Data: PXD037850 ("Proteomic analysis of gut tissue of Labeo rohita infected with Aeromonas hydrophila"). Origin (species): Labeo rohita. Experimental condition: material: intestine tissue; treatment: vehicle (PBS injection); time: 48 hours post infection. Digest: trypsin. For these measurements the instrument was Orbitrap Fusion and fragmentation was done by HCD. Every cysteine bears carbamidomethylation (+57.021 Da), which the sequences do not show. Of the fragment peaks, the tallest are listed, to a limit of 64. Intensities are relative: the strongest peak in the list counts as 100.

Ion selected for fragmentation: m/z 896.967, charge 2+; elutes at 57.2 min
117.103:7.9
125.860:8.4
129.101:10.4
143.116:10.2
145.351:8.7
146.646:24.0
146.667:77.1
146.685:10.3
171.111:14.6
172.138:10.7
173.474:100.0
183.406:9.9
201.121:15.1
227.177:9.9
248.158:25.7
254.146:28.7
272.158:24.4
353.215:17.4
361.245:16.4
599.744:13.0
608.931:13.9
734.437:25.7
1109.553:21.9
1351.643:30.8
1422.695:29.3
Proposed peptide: AVTVANQTNCPLYITK
Estimated confidence: 0.99
Other contenders: none close
Chemical formula: C78H129N21O25S | Monoisotopic mass: 1791.9189 Da | Share of listed intensity explained: 48% | Cleavages seen: 8 of 15 | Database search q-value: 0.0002
Marked peaks: y2 = 248.158 | y3 = 361.245 | y6 = 734.437 | y9 = 1109.553 | y11 = 1351.643 | y12 = 1422.695 | b2 = 171.111 | b3 = 272.158 | y1-H2O = 129.101 | b3-H2O = 254.146 | b4-H2O = 353.215 | a2 = 143.116 | int(VT) = 201.121